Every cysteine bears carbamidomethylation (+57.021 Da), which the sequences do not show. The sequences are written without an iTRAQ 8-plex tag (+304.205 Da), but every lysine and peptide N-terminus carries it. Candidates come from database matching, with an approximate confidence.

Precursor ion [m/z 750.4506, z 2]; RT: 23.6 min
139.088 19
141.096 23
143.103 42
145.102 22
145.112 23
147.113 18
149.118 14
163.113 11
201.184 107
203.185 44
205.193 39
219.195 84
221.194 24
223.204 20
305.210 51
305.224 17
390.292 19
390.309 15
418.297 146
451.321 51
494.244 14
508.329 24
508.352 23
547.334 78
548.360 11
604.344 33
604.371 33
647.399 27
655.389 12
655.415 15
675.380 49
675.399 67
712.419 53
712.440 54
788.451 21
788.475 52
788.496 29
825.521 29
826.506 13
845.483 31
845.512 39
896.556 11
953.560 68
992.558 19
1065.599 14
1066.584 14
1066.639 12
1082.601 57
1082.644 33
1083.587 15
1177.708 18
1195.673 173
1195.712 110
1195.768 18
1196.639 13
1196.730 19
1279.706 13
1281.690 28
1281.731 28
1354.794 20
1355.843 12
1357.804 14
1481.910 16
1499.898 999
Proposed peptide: IEGAIGFGK, very strong, 99%
Modifications: only the fixed ones
Chemical formula: C55[13C]14H114N16[15N]2O18
Mass error: -6.8 ppm
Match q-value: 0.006
Neutral mass: 1498.887 Da
Order not shown by the fragments: none
Matched peaks: 390.309 a1, 418.297 b1, 451.321 y1, 547.334 b2, 604.371 b3, 655.415 y3, 675.399 b4, 712.419 y4, 788.475 b5, 825.521 y5, 845.512 b6, 896.556 y6, 953.560 y7, 992.558 b7, 1065.599 y8-NH3, 1082.601 y8, 1499.898 precursor

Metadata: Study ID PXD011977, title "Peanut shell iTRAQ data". Taxon: Arachis hypogaea. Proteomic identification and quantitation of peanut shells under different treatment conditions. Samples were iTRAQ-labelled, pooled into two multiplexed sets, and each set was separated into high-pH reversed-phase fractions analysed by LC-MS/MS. Peptides were generated by digestion with trypsin. Mass spectrometer used: TripleTOF 5600.